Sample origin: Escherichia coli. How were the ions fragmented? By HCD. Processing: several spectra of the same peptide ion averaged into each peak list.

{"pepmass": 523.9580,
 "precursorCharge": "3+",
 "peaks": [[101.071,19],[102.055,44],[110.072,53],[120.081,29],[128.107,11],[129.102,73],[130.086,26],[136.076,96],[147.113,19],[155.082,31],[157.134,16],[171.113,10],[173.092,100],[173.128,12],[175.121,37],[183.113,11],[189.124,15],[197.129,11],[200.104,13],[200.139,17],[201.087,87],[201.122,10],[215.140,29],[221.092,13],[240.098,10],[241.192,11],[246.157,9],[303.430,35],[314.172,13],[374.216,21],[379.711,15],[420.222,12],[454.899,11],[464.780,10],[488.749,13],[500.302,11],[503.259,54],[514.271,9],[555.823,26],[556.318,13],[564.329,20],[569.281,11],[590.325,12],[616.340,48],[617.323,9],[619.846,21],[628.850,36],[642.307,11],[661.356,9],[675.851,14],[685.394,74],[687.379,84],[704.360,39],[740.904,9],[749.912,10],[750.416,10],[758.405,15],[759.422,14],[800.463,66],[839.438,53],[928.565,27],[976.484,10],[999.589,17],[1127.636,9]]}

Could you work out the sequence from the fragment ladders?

With m/z 523.9580 and charge 3+, the precursor has a neutral mass of 1568.852 Da.

Here is the y series, read from the C-terminus and starting from water plus a proton (19.018):
y1 175.121: +156.103 = R
y2 246.157: +71.036 = A
y3 374.216: +128.059 = Q
y4 503.259: +129.043 = E
y5 616.340: +113.081 = L/I
y6 687.379: +71.039 = A
y7 800.463: +113.084 = L/I
y8 928.565: +128.102 = K
y9 999.589: +71.024 = A
y10 1127.636: +128.047 = Q
Interval from the last y ion to the full peptide (MH+): 442.22 = a gap, left open

b ions read from the N-terminal end; the starting point is a proton (1.007):
b2 201.087: +200.080 = tentatively A + E, or C + P, order unknown
b3 314.172: +113.085 = L/I
b(n) 642.307: +328.135 = a gap, left open

Between the cleavages of b 314.172 and y 1127.636, by the precursor mass: 129.06 = E

That gives [200.080 Da]LEQAKLALEQAR; these steps do not settle the rest. L stands for leucine or isoleucine, which have the same mass.

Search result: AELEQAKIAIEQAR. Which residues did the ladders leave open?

The gap of 200.080 is AE, calculated 200.080.
Total: 1568.852 Da calculated, 1568.852 Da from the precursor.

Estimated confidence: 99%
Fragment ions: 173.092 -> a(2) | 201.087 -> b(2) | 687.379 -> y(6) | 685.394 -> y(12)^2 | 800.463 -> y(7) | 503.259 -> y(4) | 616.340 -> y(5) | 102.055 -> imm(E) | 175.121 -> y(1) | 628.850 -> y(11)^2 | 928.565 -> y(8) | 555.823 -> y(10)-NH3^2 | 374.216 -> y(3) | 619.846 -> y(11)-H2O^2 | 564.329 -> y(10)^2 | 101.071 -> imm(Q) | 200.139 -> internal-AK | 999.589 -> y(9) | 556.318 -> y(10)-NH3^2 iso1 | 200.104 -> internal-QA | 314.172 -> b(3) | 590.325 -> b(11)-NH3^2 | 642.307 -> b(6) | 500.302 -> y(9)^2 | 750.416 -> y(13)^2 iso1 | 749.912 -> y(13)^2 | 464.780 -> y(8)^2 | 246.157 -> y(2) | 1127.636 -> y(10) | 740.904 -> y(13)-H2O^2